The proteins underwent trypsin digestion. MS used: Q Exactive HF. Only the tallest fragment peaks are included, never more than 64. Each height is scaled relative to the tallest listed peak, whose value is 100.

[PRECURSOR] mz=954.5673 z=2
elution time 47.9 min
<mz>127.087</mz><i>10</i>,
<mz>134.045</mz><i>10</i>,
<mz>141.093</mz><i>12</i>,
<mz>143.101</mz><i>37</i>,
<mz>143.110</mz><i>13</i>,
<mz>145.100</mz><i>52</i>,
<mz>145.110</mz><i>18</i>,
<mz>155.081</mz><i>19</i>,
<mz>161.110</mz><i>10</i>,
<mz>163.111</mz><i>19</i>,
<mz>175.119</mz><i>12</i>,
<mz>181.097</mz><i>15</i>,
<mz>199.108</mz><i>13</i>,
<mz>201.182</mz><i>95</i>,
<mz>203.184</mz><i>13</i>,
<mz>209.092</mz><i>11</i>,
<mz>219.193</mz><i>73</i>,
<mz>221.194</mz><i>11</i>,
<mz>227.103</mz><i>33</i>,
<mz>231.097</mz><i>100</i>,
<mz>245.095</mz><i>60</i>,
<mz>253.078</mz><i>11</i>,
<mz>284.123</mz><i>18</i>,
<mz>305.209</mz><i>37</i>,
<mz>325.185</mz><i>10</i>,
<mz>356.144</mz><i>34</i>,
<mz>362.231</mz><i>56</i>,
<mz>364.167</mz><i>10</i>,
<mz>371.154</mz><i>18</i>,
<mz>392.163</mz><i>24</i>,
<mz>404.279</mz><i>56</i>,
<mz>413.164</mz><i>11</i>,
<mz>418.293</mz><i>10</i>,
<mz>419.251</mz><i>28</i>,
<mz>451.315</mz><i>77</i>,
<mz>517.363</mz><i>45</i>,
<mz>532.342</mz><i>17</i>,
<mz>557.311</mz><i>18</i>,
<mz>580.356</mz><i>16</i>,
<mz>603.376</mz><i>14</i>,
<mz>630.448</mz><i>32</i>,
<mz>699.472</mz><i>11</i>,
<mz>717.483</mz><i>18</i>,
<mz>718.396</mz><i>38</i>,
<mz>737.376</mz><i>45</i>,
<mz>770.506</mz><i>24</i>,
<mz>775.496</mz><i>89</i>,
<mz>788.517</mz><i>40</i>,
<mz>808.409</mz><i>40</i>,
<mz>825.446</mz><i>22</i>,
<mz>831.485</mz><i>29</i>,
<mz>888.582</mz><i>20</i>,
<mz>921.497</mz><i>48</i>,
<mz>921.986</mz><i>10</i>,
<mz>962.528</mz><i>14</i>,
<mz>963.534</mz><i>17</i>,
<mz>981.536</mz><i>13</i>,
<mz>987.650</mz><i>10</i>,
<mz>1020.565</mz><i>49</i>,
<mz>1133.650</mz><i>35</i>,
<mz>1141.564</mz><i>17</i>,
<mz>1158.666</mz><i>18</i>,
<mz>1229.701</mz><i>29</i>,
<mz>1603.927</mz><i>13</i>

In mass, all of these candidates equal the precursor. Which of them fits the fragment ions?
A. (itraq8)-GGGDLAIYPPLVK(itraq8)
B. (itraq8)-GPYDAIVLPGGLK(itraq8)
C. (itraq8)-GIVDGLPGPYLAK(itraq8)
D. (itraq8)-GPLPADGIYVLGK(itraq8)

B ((itraq8)-GPYDAIVLPGGLK(itraq8)).

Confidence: 0.99
Fragment matches:
| m/z | ion |
|---|---|
| 451.315 | y1 |
| 775.496 | y5 |
| 888.582 | y6 |
| 987.650 | y7 |
| 362.231 | b1 |
| 737.376 | b4 |
| 808.409 | b5 |
| 921.497 | b6 |
| 1020.565 | b7 |
| 1133.650 | b8 |
| 325.185 | int(LPGG) |
| 305.209 | tag ion |
Further peaks fit a co-eluting peptide: (itraq8)-VIISAPSADAPM(ox)FVC(cam)GVNMEK(itraq8) (3+, m/z 954.16): b2 517.363, y2 580.356, b3 630.448, b4 717.483, b5 788.517, y4 825.446, y6 981.536, y7 1141.564, b9 1158.666, b10 1229.701